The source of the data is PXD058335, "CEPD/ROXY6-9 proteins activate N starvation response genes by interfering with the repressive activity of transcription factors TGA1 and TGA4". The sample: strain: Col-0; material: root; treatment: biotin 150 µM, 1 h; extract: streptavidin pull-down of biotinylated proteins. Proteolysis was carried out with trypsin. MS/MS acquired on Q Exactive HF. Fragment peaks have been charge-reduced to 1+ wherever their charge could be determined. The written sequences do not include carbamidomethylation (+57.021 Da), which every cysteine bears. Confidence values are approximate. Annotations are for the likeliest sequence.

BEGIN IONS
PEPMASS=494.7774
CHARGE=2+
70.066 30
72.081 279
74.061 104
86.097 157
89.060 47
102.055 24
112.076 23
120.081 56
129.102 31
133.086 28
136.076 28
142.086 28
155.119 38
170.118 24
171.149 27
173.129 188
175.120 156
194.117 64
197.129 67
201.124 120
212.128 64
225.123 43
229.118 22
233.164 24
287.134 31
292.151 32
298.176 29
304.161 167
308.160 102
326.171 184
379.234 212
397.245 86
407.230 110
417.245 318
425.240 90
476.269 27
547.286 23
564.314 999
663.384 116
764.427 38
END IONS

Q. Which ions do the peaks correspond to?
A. 175.120 is y1 | 304.161 is y2 | 417.245 is y3 | 564.314 is y4 | 663.384 is y5 | 764.427 is y6 | 225.123 is b2 | 326.171 is b3 | 425.240 is b4 | 287.134 is y2-NH3 | 547.286 is y4-NH3 | 308.160 is b3-H2O | 407.230 is b4-H2O | 197.129 is a2 | 298.176 is a3 | 397.245 is a4 | 173.129 is int(TV-CO) | 201.124 is int(TV) | 72.081 is V immonium | 74.061 is T immonium | 86.097 is L/I immonium | 102.055 is E immonium | 120.081 is F immonium

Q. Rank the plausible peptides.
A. [-17.0265]-QLTVFIER
ID confidence: 99%

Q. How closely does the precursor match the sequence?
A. Calculated m/z: 494.7767; error: +1.3 ppm.

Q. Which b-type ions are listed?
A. b2, b3 and b4.